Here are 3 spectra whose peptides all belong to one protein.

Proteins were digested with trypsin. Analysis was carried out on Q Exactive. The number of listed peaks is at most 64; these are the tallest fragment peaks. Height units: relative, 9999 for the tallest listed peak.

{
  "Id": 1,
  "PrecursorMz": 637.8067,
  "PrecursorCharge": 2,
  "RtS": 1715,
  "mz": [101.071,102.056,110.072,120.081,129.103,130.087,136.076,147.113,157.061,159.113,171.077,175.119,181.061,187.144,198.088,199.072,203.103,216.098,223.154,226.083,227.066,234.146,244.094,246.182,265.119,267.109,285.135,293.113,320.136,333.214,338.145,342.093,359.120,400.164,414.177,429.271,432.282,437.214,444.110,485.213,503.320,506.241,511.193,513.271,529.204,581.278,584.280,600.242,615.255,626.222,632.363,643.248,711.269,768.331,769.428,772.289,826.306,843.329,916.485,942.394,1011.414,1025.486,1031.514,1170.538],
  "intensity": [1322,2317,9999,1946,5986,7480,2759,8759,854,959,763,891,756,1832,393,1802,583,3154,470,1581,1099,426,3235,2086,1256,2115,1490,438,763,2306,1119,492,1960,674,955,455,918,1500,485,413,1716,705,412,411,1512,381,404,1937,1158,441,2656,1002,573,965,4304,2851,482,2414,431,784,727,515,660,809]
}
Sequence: NEDFHEAVSVK - 99%
Labelled peaks: {"102.056": "E immonium", "110.072": "H immonium", "120.081": "F immonium", "129.103": "y(1)-H2O", "130.087": "y(1)-NH3", "147.113": "y(1)", "216.098": "a(2)", "226.083": "b(2)-H2O", "227.066": "b(2)-NH3", "244.094": "b(2)", "246.182": "y(2)", "267.109": "internal HE", "285.135": "internal FH", "320.136": "internal HEA-H2O", "333.214": "y(3)", "338.145": "internal HEA", "342.093": "b(3)-NH3", "359.120": "b(3)", "400.164": "internal DFH", "414.177": "internal FHE", "432.282": "y(4)", "437.214": "internal HEAV", "485.213": "internal FHEA", "503.320": "y(5)", "529.204": "internal EDFH", "615.255": "a(5)", "626.222": "b(5)-NH3", "632.363": "y(6)", "643.248": "b(5)", "769.428": "y(7)", "772.289": "b(6)", "826.306": "b(7)-NH3", "843.329": "b(7)", "916.485": "y(8)", "942.394": "b(8)", "1011.414": "b(9)-H2O", "1031.514": "y(9)"}

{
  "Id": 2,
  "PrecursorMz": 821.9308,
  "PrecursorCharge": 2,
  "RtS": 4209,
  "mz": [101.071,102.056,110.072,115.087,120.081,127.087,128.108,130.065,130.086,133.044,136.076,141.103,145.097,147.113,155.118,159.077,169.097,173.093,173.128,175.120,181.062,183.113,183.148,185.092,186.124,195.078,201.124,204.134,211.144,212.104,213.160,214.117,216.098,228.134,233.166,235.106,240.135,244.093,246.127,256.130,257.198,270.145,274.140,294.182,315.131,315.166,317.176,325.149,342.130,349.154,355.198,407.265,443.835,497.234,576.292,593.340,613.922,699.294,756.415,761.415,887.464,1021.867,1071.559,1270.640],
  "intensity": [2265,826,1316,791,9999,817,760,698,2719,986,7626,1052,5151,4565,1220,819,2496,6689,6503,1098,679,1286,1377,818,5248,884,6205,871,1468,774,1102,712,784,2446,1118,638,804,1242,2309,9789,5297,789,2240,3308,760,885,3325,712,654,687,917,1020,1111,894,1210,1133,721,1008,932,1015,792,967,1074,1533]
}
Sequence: TATVSLENAYWLFK - 99%
Labelled peaks: {"102.056": "E immonium", "120.081": "F immonium", "130.086": "y(1)-NH3", "136.076": "Y immonium", "145.097": "a(2)", "147.113": "y(1)", "173.093": "b(2)", "173.128": "internal TV-CO", "183.113": "internal TV-H2O", "201.124": "internal TV", "216.098": "internal EN-CO", "235.106": "internal AY", "244.093": "internal EN", "256.130": "b(3)-H2O", "274.140": "b(3)", "294.182": "y(2)", "315.131": "internal ENA", "355.198": "b(4)-H2O", "407.265": "y(3)", "593.340": "y(4)", "756.415": "y(5)", "1270.640": "y(10)"}

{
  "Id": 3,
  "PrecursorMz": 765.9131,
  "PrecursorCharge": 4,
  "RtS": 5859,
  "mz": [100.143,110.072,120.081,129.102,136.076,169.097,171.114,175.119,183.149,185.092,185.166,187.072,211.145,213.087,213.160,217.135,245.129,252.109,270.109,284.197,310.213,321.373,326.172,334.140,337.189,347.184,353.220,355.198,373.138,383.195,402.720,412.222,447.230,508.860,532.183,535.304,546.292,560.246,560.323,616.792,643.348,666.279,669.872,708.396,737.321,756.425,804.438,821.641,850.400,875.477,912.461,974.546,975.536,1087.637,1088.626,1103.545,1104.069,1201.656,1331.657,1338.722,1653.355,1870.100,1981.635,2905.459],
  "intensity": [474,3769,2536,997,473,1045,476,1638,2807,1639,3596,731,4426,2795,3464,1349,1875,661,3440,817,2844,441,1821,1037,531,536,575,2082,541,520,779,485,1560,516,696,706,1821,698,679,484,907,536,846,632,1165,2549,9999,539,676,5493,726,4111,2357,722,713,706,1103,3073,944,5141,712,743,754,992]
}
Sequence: VLAFDPLVPDGIGEDAIHNIVAPFINSAR - 99%
Labelled peaks: {"110.072": "H immonium", "120.081": "F immonium", "169.097": "internal AP", "171.114": "internal GI", "175.119": "y(1)", "183.149": "internal PL-CO", "185.092": "internal DP-CO", "185.166": "a(2)", "187.072": "internal GE", "211.145": "internal PL", "213.087": "internal DP", "213.160": "b(2)", "217.135": "internal PF-CO", "245.129": "internal PF", "252.109": "internal HN", "270.109": "internal PDG", "284.197": "b(3)", "310.213": "internal PLV", "326.172": "internal DPL", "334.140": "internal AFD", "373.138": "internal GEDA", "383.195": "internal PDGI", "402.720": "y(7)^2", "447.230": "y(4)", "535.304": "y(10)-H2O^2", "546.292": "b(5)", "560.323": "y(5)", "643.348": "b(6)", "669.872": "y(12)^2", "756.425": "b(7)", "804.438": "y(7)", "875.477": "y(8)", "912.461": "y(17)^2", "974.546": "y(9)", "1087.637": "y(10)", "1103.545": "y(21)^2", "1201.656": "y(11)", "1338.722": "y(12)"}

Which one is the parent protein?
Dipeptidase (HMPREF9195_01926, A0AA87NL07, Treponema medium).

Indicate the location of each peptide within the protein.
NEDFHEAVSVK (29-39), VLAFDPLVPDGIGEDAIHNIVAPFINSAR (113-141), TATVSLENAYWLFK (375-388).

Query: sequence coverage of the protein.
Of the 479 residues in the protein, the peptides cover 54, or 11%.